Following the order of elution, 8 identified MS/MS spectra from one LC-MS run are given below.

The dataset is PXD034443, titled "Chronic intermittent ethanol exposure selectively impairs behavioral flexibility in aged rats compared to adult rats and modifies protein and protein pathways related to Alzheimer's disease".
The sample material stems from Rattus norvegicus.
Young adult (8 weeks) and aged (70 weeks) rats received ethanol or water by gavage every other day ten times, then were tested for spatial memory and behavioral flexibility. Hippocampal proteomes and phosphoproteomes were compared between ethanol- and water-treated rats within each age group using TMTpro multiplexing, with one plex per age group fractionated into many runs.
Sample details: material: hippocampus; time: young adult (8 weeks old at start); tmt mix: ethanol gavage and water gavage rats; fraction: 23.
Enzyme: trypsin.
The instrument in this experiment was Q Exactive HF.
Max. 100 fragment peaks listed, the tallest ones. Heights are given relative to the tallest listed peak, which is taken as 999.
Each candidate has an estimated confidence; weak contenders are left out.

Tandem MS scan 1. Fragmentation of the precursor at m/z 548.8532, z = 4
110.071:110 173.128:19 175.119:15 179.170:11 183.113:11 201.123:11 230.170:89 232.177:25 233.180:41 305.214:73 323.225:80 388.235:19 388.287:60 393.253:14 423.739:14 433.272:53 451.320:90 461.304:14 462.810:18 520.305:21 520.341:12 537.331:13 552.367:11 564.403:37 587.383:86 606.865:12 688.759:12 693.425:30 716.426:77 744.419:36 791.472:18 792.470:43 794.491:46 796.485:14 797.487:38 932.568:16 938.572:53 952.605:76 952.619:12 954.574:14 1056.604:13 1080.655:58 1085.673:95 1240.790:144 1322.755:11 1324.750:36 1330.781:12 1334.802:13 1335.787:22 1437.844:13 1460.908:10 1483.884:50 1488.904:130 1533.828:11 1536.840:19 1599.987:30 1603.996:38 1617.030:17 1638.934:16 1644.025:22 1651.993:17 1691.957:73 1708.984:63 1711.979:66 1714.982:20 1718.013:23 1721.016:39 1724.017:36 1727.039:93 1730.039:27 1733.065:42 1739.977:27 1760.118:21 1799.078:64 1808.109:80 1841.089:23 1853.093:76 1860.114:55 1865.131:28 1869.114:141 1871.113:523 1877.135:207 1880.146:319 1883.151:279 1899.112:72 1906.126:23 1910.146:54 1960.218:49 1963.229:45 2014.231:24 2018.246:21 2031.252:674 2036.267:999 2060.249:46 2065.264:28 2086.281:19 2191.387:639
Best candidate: [TMTpro]-QSK[TMTpro]PYK[TMTpro]PK[TMTpro] 0.90
Chemical formula: C77[13C]28H174N16[15N]8O24
Calculated mass: 2191.3835 Da
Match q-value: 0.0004
Ion assignments:
* 1240.790 = y5
* 451.320 = y1
* 587.383 = y7³⁺
* 952.605 = b3
* 305.214 = cleaved tag
* 433.272 = b1
* 1760.118 = y7
* 520.305 = b2
* 606.865 = b5²⁺

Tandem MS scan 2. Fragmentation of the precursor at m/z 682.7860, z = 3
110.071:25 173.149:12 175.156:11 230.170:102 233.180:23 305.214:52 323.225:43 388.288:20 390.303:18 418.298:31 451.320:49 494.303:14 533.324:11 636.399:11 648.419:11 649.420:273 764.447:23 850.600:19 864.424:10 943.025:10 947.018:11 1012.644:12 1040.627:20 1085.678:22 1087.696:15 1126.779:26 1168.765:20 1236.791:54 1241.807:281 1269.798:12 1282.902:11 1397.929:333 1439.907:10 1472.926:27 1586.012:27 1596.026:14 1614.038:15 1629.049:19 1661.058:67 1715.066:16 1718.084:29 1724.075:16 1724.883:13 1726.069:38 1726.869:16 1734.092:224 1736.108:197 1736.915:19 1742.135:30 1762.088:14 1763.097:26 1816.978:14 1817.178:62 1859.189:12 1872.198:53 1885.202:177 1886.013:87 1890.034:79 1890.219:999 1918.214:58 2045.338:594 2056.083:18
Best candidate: [TMTpro]-IK[TMTpro]K[TMTpro]DPTK[TMTpro] 0.98
Chemical formula: C69[13C]28H168N14[15N]8O23
Calculated mass: 2045.3355 Da
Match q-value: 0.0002
From protein: Glycogen phosphorylase, brain form (Pygb, P53534)
Protein positions: 591-597
Ion assignments:
* 1397.929 = b4
* 649.420 = y3
* 305.214 = cleaved tag
* 451.320 = y1
* 418.298 = b1
* 764.447 = y4
* 1629.049 = y6
* 850.600 = b2
* 390.303 = a1
* 1596.026 = b6
* 1282.902 = b3

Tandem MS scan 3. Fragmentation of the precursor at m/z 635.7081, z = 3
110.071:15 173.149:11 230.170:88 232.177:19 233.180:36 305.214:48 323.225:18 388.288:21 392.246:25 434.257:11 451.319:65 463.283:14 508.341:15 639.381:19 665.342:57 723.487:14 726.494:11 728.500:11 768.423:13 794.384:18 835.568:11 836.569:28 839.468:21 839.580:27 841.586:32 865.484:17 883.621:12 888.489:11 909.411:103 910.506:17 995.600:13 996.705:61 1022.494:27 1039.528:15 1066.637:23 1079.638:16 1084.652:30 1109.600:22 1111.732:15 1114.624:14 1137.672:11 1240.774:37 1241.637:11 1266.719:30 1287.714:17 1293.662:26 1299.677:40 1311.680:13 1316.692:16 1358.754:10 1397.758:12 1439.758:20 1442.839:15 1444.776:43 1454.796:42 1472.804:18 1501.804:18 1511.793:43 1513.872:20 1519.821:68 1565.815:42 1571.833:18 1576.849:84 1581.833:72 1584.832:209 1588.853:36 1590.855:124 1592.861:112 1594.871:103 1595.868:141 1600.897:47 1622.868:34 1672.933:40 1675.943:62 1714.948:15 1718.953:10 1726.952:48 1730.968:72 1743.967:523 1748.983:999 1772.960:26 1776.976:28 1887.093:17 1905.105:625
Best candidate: [TMTpro]-SASDEDLK[TMTpro]K[TMTpro] 0.90
Chemical formula: C64[13C]21H144N14[15N]6O27
Calculated mass: 1904.1036 Da
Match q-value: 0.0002
From protein: DnaJ (Hsp40) homolog, subfamily B, member 12 (Dnajb12, Q5FVC4)
Protein positions: 121-129
Ion assignments:
* 1905.105 = p
* 909.411 = b6
* 451.319 = y1
* 996.705 = y3
* 665.342 = b4
* 305.214 = cleaved tag
* 1454.796 = b8
* 1240.774 = y5
* 1022.494 = b7
* 392.246 = b1
* 1513.872 = y8
* 794.384 = b5
* 1111.732 = y4
* 1442.839 = y7
* 463.283 = b2
* 883.621 = y2

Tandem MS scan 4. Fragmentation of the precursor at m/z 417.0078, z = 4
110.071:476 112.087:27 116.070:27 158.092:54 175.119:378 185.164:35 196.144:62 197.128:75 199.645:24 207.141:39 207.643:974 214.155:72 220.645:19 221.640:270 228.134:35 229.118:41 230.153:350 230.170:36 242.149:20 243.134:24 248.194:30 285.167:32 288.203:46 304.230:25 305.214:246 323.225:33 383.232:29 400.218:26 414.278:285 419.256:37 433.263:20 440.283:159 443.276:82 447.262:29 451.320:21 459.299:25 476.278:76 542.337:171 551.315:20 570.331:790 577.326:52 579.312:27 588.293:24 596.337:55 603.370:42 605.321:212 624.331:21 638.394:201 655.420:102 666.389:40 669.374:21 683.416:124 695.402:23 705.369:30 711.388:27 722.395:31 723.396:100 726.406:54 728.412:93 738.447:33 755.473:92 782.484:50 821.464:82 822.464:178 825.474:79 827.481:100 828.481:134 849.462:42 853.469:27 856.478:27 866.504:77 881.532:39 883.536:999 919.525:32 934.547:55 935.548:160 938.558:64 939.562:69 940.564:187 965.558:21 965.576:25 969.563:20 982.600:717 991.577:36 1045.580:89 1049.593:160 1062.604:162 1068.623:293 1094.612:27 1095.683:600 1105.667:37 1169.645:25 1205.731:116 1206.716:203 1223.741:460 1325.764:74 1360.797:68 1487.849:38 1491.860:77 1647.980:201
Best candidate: [TMTpro]-HVGALTQLVGPLR 0.85
Chemical formula: C69[13C]7H130N20[15N]2O19
Calculated mass: 1664.0058 Da
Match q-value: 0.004
From protein: Coiled-coil domain containing 157 (Ccdc157, A0ABK0LQI7)
Protein positions: 548-560
Ion assignments:
* 883.536 = b6
* 110.071 = H immonium
* 1223.741 = b9
* 175.119 = y1
* 414.278 = a1
* 221.640 = b1²⁺
* 305.214 = cleaved tag
* 1206.716 = b9-NH3
* 1205.731 = b9-H2O
* 866.504 = y8-NH3
* 1360.797 = b11-NH3
* 158.092 = y1-NH3
* 782.484 = b5
* 288.203 = y2
* 603.370 = b9-H2O²⁺
* 228.134 = internal VGA
* 383.232 = y7-NH3²⁺
* 112.087 = R-NH3 immonium
* 242.149 = internal GAL
* 433.263 = b6-H2O²⁺

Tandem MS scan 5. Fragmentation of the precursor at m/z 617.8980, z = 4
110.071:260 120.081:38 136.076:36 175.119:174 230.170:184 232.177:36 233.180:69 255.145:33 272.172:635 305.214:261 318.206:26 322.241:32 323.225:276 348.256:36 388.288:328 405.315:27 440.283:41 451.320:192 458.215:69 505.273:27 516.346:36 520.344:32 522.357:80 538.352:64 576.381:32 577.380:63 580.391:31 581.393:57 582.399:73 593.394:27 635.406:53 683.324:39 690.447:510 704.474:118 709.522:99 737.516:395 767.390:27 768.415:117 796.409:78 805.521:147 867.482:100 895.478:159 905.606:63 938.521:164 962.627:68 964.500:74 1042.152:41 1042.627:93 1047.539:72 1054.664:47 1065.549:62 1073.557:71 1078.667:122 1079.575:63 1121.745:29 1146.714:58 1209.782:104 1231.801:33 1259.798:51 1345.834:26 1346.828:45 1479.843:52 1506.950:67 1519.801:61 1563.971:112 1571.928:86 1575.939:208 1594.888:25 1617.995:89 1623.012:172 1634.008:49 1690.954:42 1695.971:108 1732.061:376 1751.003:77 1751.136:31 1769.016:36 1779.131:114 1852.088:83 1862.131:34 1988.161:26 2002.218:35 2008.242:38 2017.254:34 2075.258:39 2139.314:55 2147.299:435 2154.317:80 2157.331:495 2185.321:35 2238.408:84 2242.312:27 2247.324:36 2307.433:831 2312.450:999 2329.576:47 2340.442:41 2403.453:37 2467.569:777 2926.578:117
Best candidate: [TMTpro]-K[TMTpro]PAGPSISK[TMTpro]PAAK[TMTpro] 0.99
Chemical formula: C88[13C]28H198N20[15N]8O28
Calculated mass: 2467.5633 Da
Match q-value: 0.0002
From protein: Myosin light chain 6B like 1 (Myl6bl1, D3ZHA7)
Protein positions: 11-23
Ion assignments:
* 690.447 = y4
* 737.516 = b1
* 1732.061 = y12
* 305.214 = cleaved tag
* 451.320 = y1
* 1779.131 = b9
* 1563.971 = y10
* 1209.782 = y6
* 709.522 = a1
* 1617.995 = y11-NH3
* 522.357 = y2
* 962.627 = b4
* 1506.950 = y9
* 905.606 = b3
* 1146.714 = b6
* 1259.798 = b7
* 1346.828 = b8
* 1231.801 = a7
* 1751.136 = a9
* 593.394 = y3

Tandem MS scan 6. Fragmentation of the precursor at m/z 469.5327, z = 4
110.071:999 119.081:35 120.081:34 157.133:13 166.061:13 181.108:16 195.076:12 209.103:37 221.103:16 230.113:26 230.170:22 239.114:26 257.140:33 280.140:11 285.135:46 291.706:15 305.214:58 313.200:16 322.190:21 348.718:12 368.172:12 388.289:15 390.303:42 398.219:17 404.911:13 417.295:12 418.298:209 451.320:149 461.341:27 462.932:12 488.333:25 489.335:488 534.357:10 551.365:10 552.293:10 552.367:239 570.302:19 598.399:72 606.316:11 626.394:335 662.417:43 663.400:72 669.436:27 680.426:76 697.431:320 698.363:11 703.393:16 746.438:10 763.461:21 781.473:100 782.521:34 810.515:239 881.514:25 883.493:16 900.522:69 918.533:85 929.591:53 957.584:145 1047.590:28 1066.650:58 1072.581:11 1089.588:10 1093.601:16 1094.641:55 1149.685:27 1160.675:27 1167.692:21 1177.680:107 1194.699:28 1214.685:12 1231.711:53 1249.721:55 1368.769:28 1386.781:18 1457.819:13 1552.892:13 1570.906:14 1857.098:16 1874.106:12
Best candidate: [TMTpro]-LAHALFHTQTK[TMTpro] 0.99
Chemical formula: C74[13C]14H141N19[15N]4O21
Calculated mass: 1874.1023 Da
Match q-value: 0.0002
Ion assignments:
* 110.071 = H immonium
* 489.335 = b2
* 626.394 = b3
* 697.431 = b4
* 552.367 = y2
* 810.515 = b5
* 418.298 = b1
* 451.320 = y1
* 957.584 = b6
* 1177.680 = b8-H2O
* 781.473 = y4
* 918.533 = y5
* 680.426 = y3
* 598.399 = a3
* 663.400 = y3-NH3
* 900.522 = y5-H2O
* 305.214 = cleaved tag
* 1066.650 = a7
* 1249.721 = y8
* 1094.641 = b7
* 929.591 = a6
* 1231.711 = y8-H2O
* 285.135 = internal FH
* 662.417 = y3-H2O
* 390.303 = a1
* 209.103 = internal AH
* 120.081 = F immonium
* 782.521 = a5
* 257.140 = internal FH-CO
* 1047.590 = y6-H2O
* 1368.769 = y9-H2O
* 461.341 = a2
* 1160.675 = y7-H2O
* 669.436 = a4
* 230.113 = internal TQ
* 239.114 = internal HT
* 763.461 = y4-H2O
* 1386.781 = y9
* 398.219 = internal LFH
* 221.103 = internal HT-H2O
* 181.108 = internal AH-CO
* 1457.819 = y10
* 462.932 = y9³⁺
* 280.140 = internal AHA
* 534.357 = y2-H2O

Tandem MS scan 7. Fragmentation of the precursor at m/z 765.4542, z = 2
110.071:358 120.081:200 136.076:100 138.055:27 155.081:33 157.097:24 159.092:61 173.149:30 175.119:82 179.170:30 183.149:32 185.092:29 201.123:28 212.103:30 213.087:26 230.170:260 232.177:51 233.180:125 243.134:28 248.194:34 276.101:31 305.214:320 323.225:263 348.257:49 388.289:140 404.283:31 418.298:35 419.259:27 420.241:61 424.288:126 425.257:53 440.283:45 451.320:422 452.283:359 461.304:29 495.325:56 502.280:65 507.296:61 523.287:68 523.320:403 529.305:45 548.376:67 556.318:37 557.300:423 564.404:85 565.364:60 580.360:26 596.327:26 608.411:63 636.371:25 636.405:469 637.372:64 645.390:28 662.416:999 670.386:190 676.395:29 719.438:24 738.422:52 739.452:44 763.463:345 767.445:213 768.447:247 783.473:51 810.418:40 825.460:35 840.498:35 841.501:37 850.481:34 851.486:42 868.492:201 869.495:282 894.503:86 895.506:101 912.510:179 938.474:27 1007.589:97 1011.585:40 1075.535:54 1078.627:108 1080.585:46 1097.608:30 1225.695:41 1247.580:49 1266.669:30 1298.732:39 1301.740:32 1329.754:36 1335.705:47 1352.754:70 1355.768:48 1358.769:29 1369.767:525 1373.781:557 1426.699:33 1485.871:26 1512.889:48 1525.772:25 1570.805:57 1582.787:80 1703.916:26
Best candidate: [TMTpro]-FALMTPNK[TMTpro] 0.99
Chemical formula: C58[13C]14H118N12[15N]4O17S
Calculated mass: 1528.8933 Da
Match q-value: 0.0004
From protein: E3 SUMO-protein ligase RanBP2 (Ranbp2, A0A8I5YC36)
Protein positions: 1403-1410
Ion assignments:
* 662.416 = y3
* 636.405 = b3
* 451.320 = y1
* 523.320 = b2
* 452.283 = b1
* 763.463 = y4
* 305.214 = cleaved tag
* 767.445 = b4
* 868.492 = b5
* 120.081 = F immonium
* 424.288 = a1
* 1078.627 = y7
* 1007.589 = y6
* 894.503 = y5
* 608.411 = a3
* 565.364 = y2
* 495.325 = a2
* 739.452 = a4
* 841.501 = a5 13C
* 840.498 = a5
* 850.481 = b5-H2O
* 645.390 = y3-NH3

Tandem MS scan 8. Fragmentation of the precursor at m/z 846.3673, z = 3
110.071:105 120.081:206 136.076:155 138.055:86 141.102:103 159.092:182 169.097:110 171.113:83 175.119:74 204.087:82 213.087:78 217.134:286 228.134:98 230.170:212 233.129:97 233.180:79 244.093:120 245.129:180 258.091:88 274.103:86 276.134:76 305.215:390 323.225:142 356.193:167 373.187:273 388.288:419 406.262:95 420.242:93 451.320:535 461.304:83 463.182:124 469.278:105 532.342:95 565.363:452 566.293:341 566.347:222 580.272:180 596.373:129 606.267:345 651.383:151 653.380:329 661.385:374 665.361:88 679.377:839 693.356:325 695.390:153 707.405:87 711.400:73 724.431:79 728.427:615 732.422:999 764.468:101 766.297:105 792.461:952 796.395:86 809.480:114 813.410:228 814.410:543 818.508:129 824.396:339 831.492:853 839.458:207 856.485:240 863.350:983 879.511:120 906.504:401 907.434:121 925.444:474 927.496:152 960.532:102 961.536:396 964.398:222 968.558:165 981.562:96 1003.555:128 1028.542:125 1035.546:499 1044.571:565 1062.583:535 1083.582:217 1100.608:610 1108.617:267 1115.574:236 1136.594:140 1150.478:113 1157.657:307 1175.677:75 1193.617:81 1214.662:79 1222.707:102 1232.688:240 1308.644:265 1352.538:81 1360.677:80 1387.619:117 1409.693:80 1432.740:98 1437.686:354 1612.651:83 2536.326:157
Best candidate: [TMTpro]-DC[Carbamidomethyl]IMTPYSDWTPC[Carbamidomethyl]PSSC[Carbamidomethyl]R 0.99
Chemical formula: C100[13C]7H162N26[15N]2O35S4
Calculated mass: 2536.0816 Da
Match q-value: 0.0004
From protein: Thrombospondin type-1 domain-containing protein 7A (Thsd7a, F1MA97)
Protein positions: 760-777
Ion assignments:
* 863.350 = y7
* 925.444 = b5
* 305.215 = cleaved tag
* 606.267 = y5
* 824.396 = b4
* 693.356 = b3
* 964.398 = y8
* 159.092 = W immonium
* 580.272 = b2
* 136.076 = Y immonium
* 907.434 = b5-H2O
* 1387.619 = b9
* 1150.478 = y9
* 766.297 = y6
* 420.242 = b1
* 665.361 = a3
* 1612.651 = y13
* 1352.538 = y11
* 175.119 = y1
Apparently also in the isolation window: [TMTpro]-TC[Carbamidomethyl]LLNETGDEPFQYK[TMTpro]N/3 at m/z 846.43, with y2 565.363, b2 566.293, b3 679.377, y3 728.427, b4 792.461, y4 856.485, b5 906.504, y5 1003.555, b6 1035.546, y6 1100.608, b7 1136.594, b8 1193.617, b9 1308.644, b10 1437.686